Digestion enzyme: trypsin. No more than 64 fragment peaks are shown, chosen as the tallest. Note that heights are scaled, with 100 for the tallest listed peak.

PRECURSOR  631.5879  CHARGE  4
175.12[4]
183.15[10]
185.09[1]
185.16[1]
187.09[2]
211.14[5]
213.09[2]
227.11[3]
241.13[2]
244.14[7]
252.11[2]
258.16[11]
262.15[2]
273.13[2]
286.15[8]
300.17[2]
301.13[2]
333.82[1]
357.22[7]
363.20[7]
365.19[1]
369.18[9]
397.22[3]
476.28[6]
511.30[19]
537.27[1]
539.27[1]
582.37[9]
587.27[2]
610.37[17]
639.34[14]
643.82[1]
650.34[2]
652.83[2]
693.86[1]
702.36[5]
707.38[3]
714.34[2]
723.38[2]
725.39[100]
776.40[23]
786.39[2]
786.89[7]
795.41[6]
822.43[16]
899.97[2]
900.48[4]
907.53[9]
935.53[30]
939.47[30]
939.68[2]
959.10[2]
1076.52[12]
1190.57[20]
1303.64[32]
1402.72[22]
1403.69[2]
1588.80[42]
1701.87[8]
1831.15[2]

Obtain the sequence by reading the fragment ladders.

The precursor at m/z 631.5879, charge 4+, has a neutral mass of 2522.322 Da.

Take water plus a proton (19.018) as the start and read the y series from the C-terminus:
y1 175.12: +156.10 = R
y2 262.15: +87.03 = S
y3 363.20: +101.05 = T
y4 476.28: +113.08 = L/I
y5 639.34: +163.06 = Y
y6 776.40: +137.06 = H
y7 939.47: +163.07 = Y
y8 1076.52: +137.05 = H
y9 1190.57: +114.05 = N
y10 1303.64: +113.07 = L/I
y11 1402.72: +99.08 = V
y12 1588.80: +186.08 = W
y13 1701.87: +113.07 = L/I
From the last y ion to the intact peptide (MH+): 821.46 = an unread stretch

We read the b series from the N-terminus, starting from a proton (1.007):
b2 244.14: +243.13 = a gap that could be D + K, or R + S
b3 357.22: +113.08 = L/I
b5 511.30: +154.08 = a gap that could be G + P
b6 610.37: +99.07 = V
b7 725.39: +115.02 = D
b8 822.43: +97.04 = P
b9 935.53: +113.10 = L/I

Sequence with mass gaps: [243.13 Da]L[154.08 Da]VDPLWVLNHYHYLTSR. I and L are not distinguished.

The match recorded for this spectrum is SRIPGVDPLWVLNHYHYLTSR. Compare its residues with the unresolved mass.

- SR: calculated 243.133, observed 243.13
- PG: calculated 154.074, observed 154.08
Whole peptide: calculated 2522.318 Da, measured 2522.322.

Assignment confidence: very strong
Annotated peaks:
  175.12 y1
  262.15 y2
  363.20 y3
  476.28 y4
  639.34 y5
  776.40 y6
  939.47 y7
  1076.52 y8
  1190.57 y9
  1303.64 y10
  1402.72 y11
  1588.80 y12
  1701.87 y13
  899.97 y14^2
  244.14 b2
  357.22 b3
  511.30 b5
  610.37 b6
  725.39 b7
  822.43 b8
  935.53 b9
  587.27 y9-NH3^2
  643.82 y10-NH3^2
  786.39 y12-NH3^2
  227.11 b2-NH3
  707.38 b7-H2O
  582.37 a6
  907.53 a9
  183.15 internal IP-CO
  185.09 internal DP-CO
  211.14 internal IP
  213.09 internal DP
  252.11 internal NH
  258.16 internal WV-CO
  273.13 internal HY-CO
  286.15 internal WV
  300.17 internal LW
  301.13 internal HY
  365.19 internal LNH
  369.18 internal PGVD
  397.22 internal PLW